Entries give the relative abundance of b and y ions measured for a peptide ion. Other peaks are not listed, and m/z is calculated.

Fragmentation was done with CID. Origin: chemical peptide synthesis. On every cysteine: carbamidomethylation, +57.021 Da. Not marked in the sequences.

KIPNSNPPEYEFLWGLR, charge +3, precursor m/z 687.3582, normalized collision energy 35
227.145   1% <b4 2+>
242.186   2% <b2>
266.156   1% <y4 2+>
288.203   8% <y2>
322.698   2% <y5 2+>
339.239   1% <b3>
345.224   44% <y3>
376.208   1% <b7 2+>
396.232   4% <y6 2+>
424.735   1% <b8 2+>
453.282   1% <b4>
460.753   1% <y7 2+>
489.256   5% <b9 2+>
531.304   100% <y4>
540.314   2% <b5>
542.285   7% <y8 2+>
570.788   7% <b10 2+>
635.309   37% <b11 2+>
644.388   33% <y5>
654.357   32% <b6>
655.332   16% <y10 2+>
703.859   80% <y11 2+>
708.843   30% <b12 2+>
751.410   6% <b7>
760.880   2% <y12 2+>
765.385   88% <b13 2+>
791.456   36% <y6>
804.396   1% <y13 2+>
848.462   1% <b8>
858.425   70% <b14 2+>
861.418   1% <y14 2+>
886.936   24% <b15 2+>
909.944   26% <y15 2+>
920.499   10% <y7>
943.478   30% <b16 2+>
966.486   1% <y16 2+>
977.505   7% <b9>
1083.562   5% <y8>
1140.568   2% <b10>
1212.605   1% <y9>
1269.611   3% <b11>
1309.658   1% <y10>
1406.710   1% <y11>
1416.679   2% <b12>
1529.763   1% <b13>
1607.785   1% <y13>

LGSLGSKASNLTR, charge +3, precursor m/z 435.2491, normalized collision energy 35
171.113   11% <b2>
175.119   1% <y1>
252.150   1% <y4 2+>
258.145   11% <b3>
276.167   7% <y2>
295.666   1% <y5 2+>
322.192   1% <b7 2+>
331.185   1% <y6 2+>
357.711   2% <b8 2+>
371.229   11% <b4>
389.251   4% <y3>
401.227   3% <b9 2+>
438.749   3% <y8 2+>
458.248   4% <b10 2+>
467.259   100% <y9 2+>
503.294   3% <y4>
514.790   3% <b11 2+>
515.282   2% <b6>
523.801   20% <y10 2+>
565.314   2% <b12 2+>
567.317   91% <y11 2+>
590.326   3% <y5>
595.828   65% <y12 2+>
643.377   1% <b7>
661.363   3% <y6>
714.414   1% <b8>
801.446   1% <b9>
915.489   1% <b10>

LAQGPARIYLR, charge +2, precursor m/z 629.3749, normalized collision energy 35
185.128   4% <b2>
288.203   11% <y2>
313.187   4% <b3>
347.703   2% <b7 2+>
360.729   1% <y5 2+>
370.208   6% <b4>
396.248   2% <y6 2+>
404.245   1% <b8 2+>
444.774   5% <y7 2+>
451.266   24% <y3>
467.261   1% <b5>
473.285   22% <y8 2+>
485.777   6% <b9 2+>
537.314   18% <y9 2+>
538.298   2% <b6>
542.319   4% <b10 2+>
564.350   55% <y4>
572.833   17% <y10 2+>
694.399   19% <b7>
720.452   2% <y5>
791.489   1% <y6>
807.484   15% <b8>
888.541   4% <y7>
945.563   5% <y8>
970.547   30% <b9>
1073.621   3% <y9>
1083.631   100% <b10>
1144.659   1% <y10>

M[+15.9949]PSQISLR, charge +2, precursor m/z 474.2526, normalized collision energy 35
175.119   26% <y1>
245.095   42% <b2>
288.203   15% <y2>
308.692   1% <y5 2+>
332.127   7% <b3>
352.208   8% <y6 2+>
375.235   80% <y3>
400.735   14% <y7 2+>
460.186   14% <b4>
488.319   36% <y4>
573.270   11% <b5>
616.378   38% <y5>
660.302   3% <b6>
703.410   100% <y6>
773.386   23% <b7>
800.462   21% <y7>

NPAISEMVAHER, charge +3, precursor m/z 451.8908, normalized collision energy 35
175.119   3% <y1>
212.103   10% <b2>
221.114   2% <y3 2+>
256.632   3% <y4 2+>
283.140   100% <b3>
304.162   2% <y2>
306.167   3% <y5 2+>
371.687   5% <y6 2+>
396.224   8% <b4>
436.208   16% <y7 2+>
479.724   64% <y8 2+>
483.256   3% <b5>
512.258   11% <y4>
525.755   2% <b10 2+>
536.266   62% <y9 2+>
571.785   54% <y10 2+>
590.277   4% <b11 2+>
611.326   4% <y5>
612.299   8% <b6>
620.311   17% <y11 2+>
742.366   1% <y6>
743.339   3% <b7>
842.408   1% <b8>
871.409   1% <y7>
913.445   1% <b9>
958.441   1% <y8>

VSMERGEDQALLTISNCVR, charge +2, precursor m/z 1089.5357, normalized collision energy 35
434.218   1% <y3>
516.724   1% <b9 2+>
538.300   1% <y9 2+>
548.261   1% <y4>
552.243   1% <b10 2+>
603.292   5% <b5>
608.785   1% <b11 2+>
635.293   6% <y5>
637.848   1% <y11 2+>
660.313   1% <b6>
665.327   1% <b12 2+>
695.361   1% <y12 2+>
715.851   1% <b13 2+>
748.377   4% <y6>
759.883   2% <y13 2+>
772.393   1% <b14 2+>
788.393   1% <y14 2+>
789.356   9% <b7>
815.909   1% <b15 2+>
849.425   10% <y7>
866.444   16% <y15 2+>
904.383   99% <b8>
930.965   2% <y16 2+>
952.946   2% <b17 2+>
962.509   11% <y8>
996.485   3% <y17 2+>
1002.480   2% <b18 2+>
1032.442   3% <b9>
1040.001   4% <y18 2+>
1075.593   6% <y9>
1103.479   3% <b10>
1146.630   6% <y10>
1216.563   7% <b11>
1274.688   100% <y11>
1329.647   9% <b12>
1389.715   11% <y12>
1430.694   4% <b13>
1518.758   2% <y13>
1543.778   4% <b14>
1575.780   12% <y14>
1630.811   1% <b15>
1731.881   1% <y15>
1744.853   2% <b16>
1860.923   1% <y16>

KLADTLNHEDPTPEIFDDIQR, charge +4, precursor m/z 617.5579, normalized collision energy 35
175.119   1% <y1>
242.186   1% <b2>
265.153   1% <b5 2+>
266.148   1% <y4 2+>
298.500   1% <b8 3+>
303.178   5% <y2>
313.223   1% <b3>
323.661   1% <y5 2+>
341.514   1% <b9 3+>
397.196   20% <y6 2+>
412.207   1% <b11 3+>
416.262   9% <y3>
428.250   1% <b4>
445.889   2% <b12 3+>
447.246   1% <b8 2+>
453.738   8% <y7 2+>
478.240   1% <b13 3+>
518.259   2% <y8 2+>
521.255   8% <b14 3+>
529.298   4% <b5>
531.289   14% <y4>
558.949   12% <b15 3+>
566.785   25% <y9 2+>
569.280   6% <b10 2+>
571.269   2% <y14 3+>
607.972   18% <b16 3+>
609.283   15% <y15 3+>
617.807   1% <b11 2+>
642.382   2% <b6>
646.314   39% <b17 3+>
646.315   39% <y5>
665.836   2% <y11 2+>
668.331   66% <b12 2+>
680.660   1% <y17 3+>
684.657   3% <b18 3+>
719.003   2% <y18 3+>
722.351   10% <b19 3+>
723.349   6% <y12 2+>
756.425   2% <b7>
765.038   5% <b20 3+>
780.377   5% <y20 3+>
781.378   100% <b14 2+>
787.870   1% <y13 2+>
793.384   35% <y6>
837.920   90% <b15 2+>
856.400   1% <y14 2+>
893.484   1% <b8>
906.468   5% <y7>
911.455   3% <b16 2+>
913.421   1% <y15 2+>
968.968   1% <b17 2+>
969.963   1% <y16 2+>
1020.487   1% <y17 2+>
1022.527   1% <b9>
1026.481   10% <b18 2+>
1035.510   1% <y8>
1083.023   1% <b19 2+>
1113.519   1% <y19 2+>
1132.563   1% <y9>
1137.553   1% <b10>
1233.611   1% <y10>
1234.606   1% <b11>

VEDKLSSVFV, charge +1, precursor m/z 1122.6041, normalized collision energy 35
344.145   1% <b3>
364.223   1% <y3>
451.255   1% <y4>
472.240   6% <b4>
538.287   1% <y5>
585.324   17% <b5>
651.371   1% <y6>
672.356   16% <b6>
759.388   14% <b7>
779.466   4% <y7>
858.457   100% <b8>
894.493   12% <y8>
1005.525   61% <b9>
1023.536   3% <y9>

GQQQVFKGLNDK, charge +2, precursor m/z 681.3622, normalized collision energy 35
186.087   1% <b2>
262.140   9% <y2>
314.146   10% <b3>
376.183   18% <y3>
411.229   1% <y7 2+>
437.233   1% <b8 2+>
442.204   9% <b4>
489.267   8% <y4>
493.775   1% <b9 2+>
541.273   24% <b5>
546.288   77% <y5>
588.822   36% <y10 2+>
608.309   2% <b11 2+>
652.852   7% <y11 2+>
674.383   31% <y6>
688.341   10% <b6>
816.436   5% <b7>
821.452   100% <y7>
873.458   7% <b8>
920.520   53% <y8>
986.542   28% <b9>
1048.579   35% <y9>
1100.585   16% <b10>
1176.637   20% <y10>
1215.612   31% <b11>

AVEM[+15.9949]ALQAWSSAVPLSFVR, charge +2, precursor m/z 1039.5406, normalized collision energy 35
300.155   1% <b3>
421.256   1% <y3>
447.191   1% <b4>
508.288   2% <y4>
518.228   1% <b5>
621.372   1% <y5>
631.312   1% <b6>
660.359   1% <y12 2+>
718.425   100% <y6>
724.388   1% <y13 2+>
759.371   2% <b7>
816.449   1% <y15 2+>
817.493   11% <y7>
830.408   5% <b8>
888.530   4% <y8>
889.967   1% <y16 2+>
954.488   1% <y17 2+>
975.562   6% <y9>
1016.487   9% <b9>
1062.594   11% <y10>
1103.519   4% <b10>
1190.551   3% <b11>
1248.674   9% <y11>
1261.588   7% <b12>
1319.711   6% <y12>
1360.657   58% <b13>
1447.769   4% <y13>
1457.709   1% <b14>
1560.853   1% <y14>
1570.793   2% <b15>
1631.890   1% <y15>
1657.825   1% <b16>
1778.926   1% <y16>
1804.894   1% <b17>
1903.962   1% <b18>

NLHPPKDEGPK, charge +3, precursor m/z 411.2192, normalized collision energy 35
147.113   2% <y1>
151.097   1% <y3 2+>
183.100   5% <b3 2+>
228.134   9% <b2>
244.166   2% <y2>
273.132   1% <y5 2+>
280.153   4% <b5 2+>
301.187   8% <y3>
337.179   3% <y6 2+>
344.200   4% <b6 2+>
365.193   20% <b3>
385.706   14% <y7 2+>
430.230   11% <y4>
434.232   100% <y8 2+>
462.246   1% <b4>
466.235   4% <b8 2+>
494.746   3% <b9 2+>
502.762   72% <y9 2+>
543.272   5% <b10 2+>
545.257   22% <y5>
559.299   27% <b5>
559.304   27% <y10 2+>
673.352   1% <y6>
687.394   1% <b6>
770.404   2% <y7>
802.421   1% <b7>
867.457   4% <y8>

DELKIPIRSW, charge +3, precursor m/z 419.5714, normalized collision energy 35
205.097   2% <y1>
243.632   1% <b4 2+>
245.077   27% <b2>
281.161   1% <y4 2+>
292.129   4% <y2>
300.174   3% <b5 2+>
329.687   83% <y5 2+>
348.700   8% <b6 2+>
358.161   6% <b3>
386.229   5% <y6 2+>
405.242   2% <b7 2+>
448.230   14% <y3>
450.277   11% <y7 2+>
483.293   4% <b8 2+>
486.256   19% <b4>
506.819   100% <y8 2+>
526.809   1% <b9 2+>
561.314   10% <y4>
571.340   2% <y9 2+>
599.340   24% <b5>
658.367   36% <y5>
696.393   2% <b6>
771.451   3% <y6>
809.477   1% <b7>
899.546   1% <y7>